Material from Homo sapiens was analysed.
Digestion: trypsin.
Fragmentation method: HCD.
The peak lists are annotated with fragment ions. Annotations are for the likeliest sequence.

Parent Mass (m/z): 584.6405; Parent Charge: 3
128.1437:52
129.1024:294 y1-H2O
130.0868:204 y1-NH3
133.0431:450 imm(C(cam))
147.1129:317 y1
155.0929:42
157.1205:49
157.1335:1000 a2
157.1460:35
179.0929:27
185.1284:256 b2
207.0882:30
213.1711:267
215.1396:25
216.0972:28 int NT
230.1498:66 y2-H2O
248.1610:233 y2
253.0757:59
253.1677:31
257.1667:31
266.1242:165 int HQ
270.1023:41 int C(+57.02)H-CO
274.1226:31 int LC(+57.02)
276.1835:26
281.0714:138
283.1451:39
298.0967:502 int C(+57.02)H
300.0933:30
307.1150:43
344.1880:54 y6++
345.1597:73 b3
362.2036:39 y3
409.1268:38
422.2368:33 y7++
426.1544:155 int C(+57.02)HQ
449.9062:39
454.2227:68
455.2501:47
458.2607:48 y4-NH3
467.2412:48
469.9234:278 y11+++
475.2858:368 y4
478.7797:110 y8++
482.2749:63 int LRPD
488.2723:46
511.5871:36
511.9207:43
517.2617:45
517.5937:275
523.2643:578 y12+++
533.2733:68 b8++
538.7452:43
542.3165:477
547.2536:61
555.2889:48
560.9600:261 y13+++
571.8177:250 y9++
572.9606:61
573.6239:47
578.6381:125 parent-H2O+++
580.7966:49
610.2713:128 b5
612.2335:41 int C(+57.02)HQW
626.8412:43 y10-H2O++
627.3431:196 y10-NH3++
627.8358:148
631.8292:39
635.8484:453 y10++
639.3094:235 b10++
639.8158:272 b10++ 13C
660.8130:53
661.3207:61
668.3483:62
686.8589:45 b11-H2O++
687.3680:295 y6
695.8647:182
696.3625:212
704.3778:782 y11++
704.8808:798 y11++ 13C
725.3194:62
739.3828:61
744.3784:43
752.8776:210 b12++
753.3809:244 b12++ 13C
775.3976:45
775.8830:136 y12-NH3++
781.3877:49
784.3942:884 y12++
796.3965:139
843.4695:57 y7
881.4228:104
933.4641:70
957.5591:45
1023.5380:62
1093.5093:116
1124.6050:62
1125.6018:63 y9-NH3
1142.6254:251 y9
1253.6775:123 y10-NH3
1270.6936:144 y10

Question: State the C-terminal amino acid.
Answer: Residue: lysine (K).

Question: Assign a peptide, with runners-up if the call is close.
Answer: ALC(+57.02)HQWLRPDLNTK
Conf.: almost certain
Alternatives: none in contention